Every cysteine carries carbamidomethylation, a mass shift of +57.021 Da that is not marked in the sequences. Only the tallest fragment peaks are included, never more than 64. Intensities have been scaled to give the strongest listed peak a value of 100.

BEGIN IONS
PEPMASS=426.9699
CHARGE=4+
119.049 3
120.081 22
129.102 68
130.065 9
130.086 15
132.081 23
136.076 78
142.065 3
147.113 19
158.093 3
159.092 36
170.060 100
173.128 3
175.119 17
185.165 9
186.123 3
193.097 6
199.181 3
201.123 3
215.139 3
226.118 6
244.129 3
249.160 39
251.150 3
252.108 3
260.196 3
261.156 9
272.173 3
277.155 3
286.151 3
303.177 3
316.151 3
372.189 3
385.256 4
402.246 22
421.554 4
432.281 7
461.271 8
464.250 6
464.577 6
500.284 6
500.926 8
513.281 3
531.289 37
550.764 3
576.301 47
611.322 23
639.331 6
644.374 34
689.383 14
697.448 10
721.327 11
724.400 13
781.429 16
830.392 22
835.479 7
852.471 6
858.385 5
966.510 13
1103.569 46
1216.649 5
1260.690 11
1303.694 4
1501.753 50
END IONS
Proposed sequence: WQSSLHNAHLEVQR [near certain]
Molecular formula: C74H113N25O22
Calculated monoisotopic mass: 1703.8492 Da
Error: +0.8 ppm
Share of listed intensity explained: 31%
From protein: LDLR chaperone MESD (NEMVEDRAFT_v1g194639, A7SXU8)
Residues: 48-61
Precursor neutral mass: 1703.850 Da
Assigned peaks:
175.119: y1
303.177: y2
402.246: y3
531.289: y4
644.374: y5
781.429: y6
852.471: y7
966.510: y8
1103.569: y9
1216.649: y10
1303.694: y11
464.250: y12+++
158.093: y1-NH3
286.151: y2-NH3
513.281: y4-H2O
1501.753: y13-NH3
159.092: imm. W

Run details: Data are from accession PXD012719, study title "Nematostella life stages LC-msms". Sample origin: Nematostella vectensis. Digestion enzyme: trypsin. The data come from Q Exactive. Where isotope peaks gave a fragment's charge, it was converted to its singly charged m/z.